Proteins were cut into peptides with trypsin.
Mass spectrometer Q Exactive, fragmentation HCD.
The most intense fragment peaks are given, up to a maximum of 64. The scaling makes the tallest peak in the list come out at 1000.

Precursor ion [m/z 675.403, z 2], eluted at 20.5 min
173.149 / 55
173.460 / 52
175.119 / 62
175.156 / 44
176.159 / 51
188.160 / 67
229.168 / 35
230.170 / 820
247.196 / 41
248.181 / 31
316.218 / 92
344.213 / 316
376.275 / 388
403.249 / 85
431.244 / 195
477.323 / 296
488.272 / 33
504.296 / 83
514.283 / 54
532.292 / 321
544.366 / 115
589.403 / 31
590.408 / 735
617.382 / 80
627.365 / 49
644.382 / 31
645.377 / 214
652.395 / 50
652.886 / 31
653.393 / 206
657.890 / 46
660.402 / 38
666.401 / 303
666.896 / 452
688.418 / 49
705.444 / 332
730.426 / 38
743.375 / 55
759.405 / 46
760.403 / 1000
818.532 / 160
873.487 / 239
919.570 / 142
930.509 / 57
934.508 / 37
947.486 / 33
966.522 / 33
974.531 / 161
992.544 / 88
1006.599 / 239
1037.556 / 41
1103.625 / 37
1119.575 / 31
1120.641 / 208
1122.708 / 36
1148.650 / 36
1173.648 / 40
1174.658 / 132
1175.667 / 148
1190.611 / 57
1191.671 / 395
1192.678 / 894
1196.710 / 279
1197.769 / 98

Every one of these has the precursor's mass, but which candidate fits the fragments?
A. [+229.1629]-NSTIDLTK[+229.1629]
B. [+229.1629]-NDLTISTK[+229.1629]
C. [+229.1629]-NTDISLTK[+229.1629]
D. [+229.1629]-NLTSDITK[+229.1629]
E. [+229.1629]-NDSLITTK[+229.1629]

Answer: A ([+229.1629]-NSTIDLTK[+229.1629]).

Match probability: 0.99
Assigned peaks: 760.403 (b5+); 230.170 (cleaved tag); 590.408 (y3+); 666.896 (precursor-NH3++); 376.275 (y1+); 532.292 (b3+); 344.213 (b1+); 666.401 (precursor-H2O++); 477.323 (y2+); 873.487 (b6+); 1006.599 (y7+); 645.377 (b4+); 431.244 (b2+); 974.531 (b7+); 919.570 (y6+); 316.218 (a1+); 403.249 (a2+); 504.296 (a3+); 617.382 (a4+); 743.375 (b5-NH3+); 514.283 (b3-H2O+); 627.365 (b4-H2O+)